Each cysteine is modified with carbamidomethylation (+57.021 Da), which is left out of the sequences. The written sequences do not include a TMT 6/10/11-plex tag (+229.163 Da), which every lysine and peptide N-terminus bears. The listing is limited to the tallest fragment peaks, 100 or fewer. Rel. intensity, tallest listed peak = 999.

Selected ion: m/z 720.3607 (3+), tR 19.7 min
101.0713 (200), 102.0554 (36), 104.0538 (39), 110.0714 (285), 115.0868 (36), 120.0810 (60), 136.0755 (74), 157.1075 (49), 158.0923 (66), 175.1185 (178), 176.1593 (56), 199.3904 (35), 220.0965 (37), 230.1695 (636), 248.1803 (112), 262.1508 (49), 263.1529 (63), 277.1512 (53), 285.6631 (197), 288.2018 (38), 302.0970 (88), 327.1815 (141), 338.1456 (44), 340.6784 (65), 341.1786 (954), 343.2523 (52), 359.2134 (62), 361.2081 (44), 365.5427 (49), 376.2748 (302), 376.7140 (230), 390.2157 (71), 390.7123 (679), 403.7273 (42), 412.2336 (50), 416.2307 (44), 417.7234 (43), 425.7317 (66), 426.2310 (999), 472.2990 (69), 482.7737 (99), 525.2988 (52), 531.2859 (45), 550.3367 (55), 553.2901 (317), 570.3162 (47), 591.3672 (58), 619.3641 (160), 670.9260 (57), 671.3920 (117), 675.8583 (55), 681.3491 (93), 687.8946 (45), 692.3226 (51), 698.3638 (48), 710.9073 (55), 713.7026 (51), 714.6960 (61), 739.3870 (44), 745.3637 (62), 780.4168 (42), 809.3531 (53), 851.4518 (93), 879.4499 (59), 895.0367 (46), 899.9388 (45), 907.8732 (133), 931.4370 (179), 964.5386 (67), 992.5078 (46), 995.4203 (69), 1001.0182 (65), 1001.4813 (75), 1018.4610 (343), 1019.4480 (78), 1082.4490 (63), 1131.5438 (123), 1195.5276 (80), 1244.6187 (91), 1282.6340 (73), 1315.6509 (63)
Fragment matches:
175.12: y1
531.29: y4
809.35: y6
995.42: y8
1082.45: y9
1195.53: y10
359.21: b1
416.23: b2
553.29: b3
277.15: b3²⁺
681.35: b4
341.18: b4²⁺
780.42: b5
390.71: b5²⁺
851.45: b6
426.23: b6²⁺
964.54: b7
482.77: b7²⁺
675.86: b11²⁺
157.11: y1-H2O
158.09: y1-NH3
745.36: y6-CH4SO
1018.46: y9-CH4SO
1131.54: y10-CH4SO
1244.62: y11-CH4SO
417.72: b6-NH3²⁺
525.30: a3
714.70: p-NH3³⁺
101.07: Imm-Q
102.06: Imm-E
104.05: Imm-M
110.07: Imm-H
230.17: tag ion
Interpretation: EGHQVALLSGEMM(ox)VEQR (toss-up, 45%) or EGHQVALLSGEM(ox)MVEQR (toss-up, 45%)
Precursor neutral mass: 2158.060 Da

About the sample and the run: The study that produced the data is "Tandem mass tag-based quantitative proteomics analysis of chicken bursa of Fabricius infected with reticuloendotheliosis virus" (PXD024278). The sample comes from Gallus gallus. Sample details: strain: specific-pathogen-free chicken; material: bursa of Fabricius; fraction: 5. Proteolysis was carried out with trypsin. The measurements used Q Exactive Plus as the mass spectrometer and HCD for fragmentation.